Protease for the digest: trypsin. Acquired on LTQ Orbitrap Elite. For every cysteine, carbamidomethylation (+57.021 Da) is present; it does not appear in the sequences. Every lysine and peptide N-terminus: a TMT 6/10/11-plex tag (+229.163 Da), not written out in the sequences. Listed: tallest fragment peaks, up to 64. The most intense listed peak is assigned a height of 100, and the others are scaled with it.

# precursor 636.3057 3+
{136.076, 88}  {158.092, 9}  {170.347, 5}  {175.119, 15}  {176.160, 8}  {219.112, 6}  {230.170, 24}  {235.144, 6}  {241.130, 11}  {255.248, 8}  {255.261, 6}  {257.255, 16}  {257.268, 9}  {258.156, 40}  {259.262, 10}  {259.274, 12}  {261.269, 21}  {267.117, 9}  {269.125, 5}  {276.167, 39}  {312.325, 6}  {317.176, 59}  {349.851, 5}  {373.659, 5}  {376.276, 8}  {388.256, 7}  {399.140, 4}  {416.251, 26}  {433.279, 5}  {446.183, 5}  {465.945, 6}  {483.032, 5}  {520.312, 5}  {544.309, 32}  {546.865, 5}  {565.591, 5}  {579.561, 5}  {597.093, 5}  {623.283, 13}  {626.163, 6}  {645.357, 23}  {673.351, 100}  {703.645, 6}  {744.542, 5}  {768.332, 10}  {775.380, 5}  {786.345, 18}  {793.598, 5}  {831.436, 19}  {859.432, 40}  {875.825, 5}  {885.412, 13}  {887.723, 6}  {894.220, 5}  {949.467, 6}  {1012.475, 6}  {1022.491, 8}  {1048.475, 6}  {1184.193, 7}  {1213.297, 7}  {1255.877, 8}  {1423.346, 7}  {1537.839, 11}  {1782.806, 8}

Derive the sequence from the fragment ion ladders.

Precursor m/z 636.3057 at 3+ works out to 1905.895 Da neutral mass.

y ions: C-terminus first, starting mass water plus a proton (19.018):
y1 175.119: +156.101 = R
y2 276.167: +101.048 = T
y? 623.283: +347.116 = a gap (residues unknown)
y? 786.345: +163.062 = Y
y? 885.412: +99.067 = V
y? 1048.475: +163.063 = Y
Whole peptide (MH+) minus the last y ion: 858.43 = a gap (residues unknown)

b series, read from the N-terminus, beginning at a proton (1.007):
b1 416.251: +415.244 = W with the terminal +229.16
b2 544.309: +128.058 = Q
b3 673.351: +129.042 = E
b4 859.432: +186.081 = W
b5 1022.491: +163.059 = Y

Sequence with mass gaps: WQEWYVY[347.116 Da]TR.

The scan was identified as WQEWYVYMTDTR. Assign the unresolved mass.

347.116 Da is MTD, whose residues add up to 347.115.
Whole peptide: calculated 1905.892 Da, measured 1905.895.

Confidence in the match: 0.99
Labelled peaks: 673.35: b3, 136.08: Y immonium, 258.16: y2-H2O, 859.43: b4, 276.17: y2, 544.31: b2, 416.25: b1, 230.17: tag ion, 645.36: a3, 831.44: a4, 786.35: y6, 175.12: y1, 623.28: y5, 885.41: y7, 768.33: y6-H2O, 158.09: y1-NH3, 1022.49: b5, 388.26: a1, 1048.48: y8